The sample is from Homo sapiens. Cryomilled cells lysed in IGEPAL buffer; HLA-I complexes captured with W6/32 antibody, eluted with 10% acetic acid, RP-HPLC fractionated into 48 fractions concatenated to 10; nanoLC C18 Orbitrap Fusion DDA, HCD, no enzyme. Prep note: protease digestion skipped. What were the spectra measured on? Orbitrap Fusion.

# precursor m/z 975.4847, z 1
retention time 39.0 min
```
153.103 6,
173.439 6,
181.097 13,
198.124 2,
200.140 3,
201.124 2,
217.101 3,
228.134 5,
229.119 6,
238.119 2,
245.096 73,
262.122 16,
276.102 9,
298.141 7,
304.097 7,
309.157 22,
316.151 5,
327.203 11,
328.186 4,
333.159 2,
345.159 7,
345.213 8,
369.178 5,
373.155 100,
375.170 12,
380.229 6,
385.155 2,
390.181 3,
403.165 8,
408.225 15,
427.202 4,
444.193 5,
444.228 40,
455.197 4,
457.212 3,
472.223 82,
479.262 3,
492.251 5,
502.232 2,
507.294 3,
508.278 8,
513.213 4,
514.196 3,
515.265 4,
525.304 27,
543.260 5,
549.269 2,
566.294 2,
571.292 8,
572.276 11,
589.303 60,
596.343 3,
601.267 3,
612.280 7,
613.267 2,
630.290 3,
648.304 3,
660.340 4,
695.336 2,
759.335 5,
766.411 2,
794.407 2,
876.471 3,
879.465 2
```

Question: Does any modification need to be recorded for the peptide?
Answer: Yes, specifically oxidation on M6.

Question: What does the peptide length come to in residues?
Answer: It has 9 residues.

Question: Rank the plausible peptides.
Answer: VESAPM(ox)QVV (firm, 99%)

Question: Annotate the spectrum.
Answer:
589.30 → y5
525.30 → y5-CH4SO
327.20 → y3-H2O
572.28 → y5-NH3
345.21 → y3
229.12 → b2
759.34 → b7
492.25 → y4
369.18 → b4-H2O
316.15 → b3
660.34 → y6
596.34 → y6-CH4SO
695.34 → b7-CH4SO
201.12 → a2
794.41 → b8-CH4SO
613.27 → b6-H2O

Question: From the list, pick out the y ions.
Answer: y3, y4, y5 and y6.

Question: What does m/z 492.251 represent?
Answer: You are looking at y4 at m/z 492.251, which corresponds to the last 4 residues (MQVV), charge 1+.

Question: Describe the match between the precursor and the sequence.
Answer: Error in ppm: +3.2 (calculated m/z 975.4816).